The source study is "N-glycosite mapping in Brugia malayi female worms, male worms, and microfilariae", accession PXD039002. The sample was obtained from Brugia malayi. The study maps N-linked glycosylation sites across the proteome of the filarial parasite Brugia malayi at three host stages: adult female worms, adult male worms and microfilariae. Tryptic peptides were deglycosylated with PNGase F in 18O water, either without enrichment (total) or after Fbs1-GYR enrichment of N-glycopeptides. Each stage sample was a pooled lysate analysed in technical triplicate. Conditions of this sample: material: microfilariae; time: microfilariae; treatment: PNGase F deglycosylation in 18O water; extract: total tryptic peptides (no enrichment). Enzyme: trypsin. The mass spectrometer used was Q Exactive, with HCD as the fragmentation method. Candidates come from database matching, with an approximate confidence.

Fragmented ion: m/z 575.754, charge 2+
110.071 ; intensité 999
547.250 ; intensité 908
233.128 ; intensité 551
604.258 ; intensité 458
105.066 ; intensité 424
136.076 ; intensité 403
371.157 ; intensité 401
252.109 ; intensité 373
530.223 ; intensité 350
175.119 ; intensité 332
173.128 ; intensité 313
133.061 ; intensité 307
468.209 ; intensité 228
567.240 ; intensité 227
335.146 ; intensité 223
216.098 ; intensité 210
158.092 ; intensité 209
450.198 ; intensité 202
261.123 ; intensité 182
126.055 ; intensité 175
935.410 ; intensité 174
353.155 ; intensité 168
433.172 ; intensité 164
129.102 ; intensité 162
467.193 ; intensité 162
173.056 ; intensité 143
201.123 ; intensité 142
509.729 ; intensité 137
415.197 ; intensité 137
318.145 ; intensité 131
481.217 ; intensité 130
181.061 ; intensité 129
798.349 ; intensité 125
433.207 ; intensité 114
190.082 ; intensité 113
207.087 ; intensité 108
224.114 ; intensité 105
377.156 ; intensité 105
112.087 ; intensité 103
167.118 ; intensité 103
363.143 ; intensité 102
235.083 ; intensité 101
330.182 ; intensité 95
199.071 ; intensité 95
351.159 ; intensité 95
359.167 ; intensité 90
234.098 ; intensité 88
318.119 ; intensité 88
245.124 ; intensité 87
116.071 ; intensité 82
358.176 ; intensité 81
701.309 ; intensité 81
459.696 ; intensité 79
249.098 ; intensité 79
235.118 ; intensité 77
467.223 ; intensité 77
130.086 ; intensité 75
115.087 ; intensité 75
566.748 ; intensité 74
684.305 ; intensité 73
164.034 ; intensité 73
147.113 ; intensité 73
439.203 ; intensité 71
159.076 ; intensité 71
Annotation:
y1 +N 133.061
y2 +G 190.082
y4 +PY 450.198
y5 +P 547.250
y6 +H 684.305
y8 +HN 935.410
y8^2+ 468.209
b2 +SQ 216.098
b3 +H 353.155
b5 +NH 604.258
b6 +P 701.309
b6^2+ 351.159
b8^2+ +PY 481.217
b9^2+ +G 509.729
y2-NH3 173.056
y4-NH3 433.172
y5-NH3 530.223
y8-NH3^2+ 459.696
b2-NH3 199.071
b3-H2O 335.146
precursor-H2O^2+ 566.748
precursor-NH3^2+ 567.240
int. HN-CO 224.114
int. PY-CO 233.128
int. HP 235.118
int. HN 252.109
int. PY 261.123
int. PYG 318.145
int. PPY 358.176
int. PPYG 415.197
H immonium 110.071
Y immonium 136.076
Match: SQHNHPPYGN (99%)
Modifications: none; Chemical formula: C49H67N17O16; Backbone bonds with an ion: 7 of 9; Precursor neutral mass: 1149.493 Da; Cleavage: one end was not made by the enzyme; Order not fixed by the main ion series: S1-Q2, P7-Y8